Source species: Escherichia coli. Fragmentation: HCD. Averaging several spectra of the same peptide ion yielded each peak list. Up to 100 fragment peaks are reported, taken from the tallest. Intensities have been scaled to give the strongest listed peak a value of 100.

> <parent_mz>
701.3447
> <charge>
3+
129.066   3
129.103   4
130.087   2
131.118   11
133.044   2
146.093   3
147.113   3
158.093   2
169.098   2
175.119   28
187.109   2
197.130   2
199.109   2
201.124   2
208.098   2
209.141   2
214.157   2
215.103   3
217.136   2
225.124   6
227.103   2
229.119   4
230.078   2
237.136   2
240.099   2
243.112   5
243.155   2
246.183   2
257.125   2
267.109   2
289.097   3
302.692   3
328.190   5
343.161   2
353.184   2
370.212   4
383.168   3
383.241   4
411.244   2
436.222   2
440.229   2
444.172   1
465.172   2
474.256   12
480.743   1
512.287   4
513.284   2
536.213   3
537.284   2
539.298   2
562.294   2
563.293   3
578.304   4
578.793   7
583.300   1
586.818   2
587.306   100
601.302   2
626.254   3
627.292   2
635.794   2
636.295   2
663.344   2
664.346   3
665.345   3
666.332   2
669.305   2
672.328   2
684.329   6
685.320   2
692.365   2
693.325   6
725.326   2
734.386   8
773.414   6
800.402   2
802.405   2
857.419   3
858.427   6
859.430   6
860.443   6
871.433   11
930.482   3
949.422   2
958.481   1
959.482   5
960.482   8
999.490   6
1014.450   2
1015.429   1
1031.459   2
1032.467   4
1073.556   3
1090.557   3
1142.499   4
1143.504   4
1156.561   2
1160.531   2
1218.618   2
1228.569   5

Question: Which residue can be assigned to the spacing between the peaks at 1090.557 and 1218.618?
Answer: Observed difference: 128.061. Matching residue: glutamine (Q). Residue mass: 128.059.

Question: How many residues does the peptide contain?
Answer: The peptide is 18 residues long.

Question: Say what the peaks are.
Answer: y1 (175.119) | y3 (411.244) | y4 (539.298) | y6 (773.414) | y7 (860.443) | y9 (1090.557) | y10 (1218.618) | y11^2 (666.332) | b2 (215.103) | b4 (444.172) | b10 (1143.504) | y1-NH3 (158.093) | y10-NH3^2 (601.302) | b6-NH3 (626.254) | a2 (187.109)

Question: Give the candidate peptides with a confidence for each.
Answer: VDDNQAQIQMVSPHQHVR (confidence 99%)

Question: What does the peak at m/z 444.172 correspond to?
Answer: The peak at m/z 444.172 is the ion b4, which here means the first 4 residues (VDDN), charge 1+.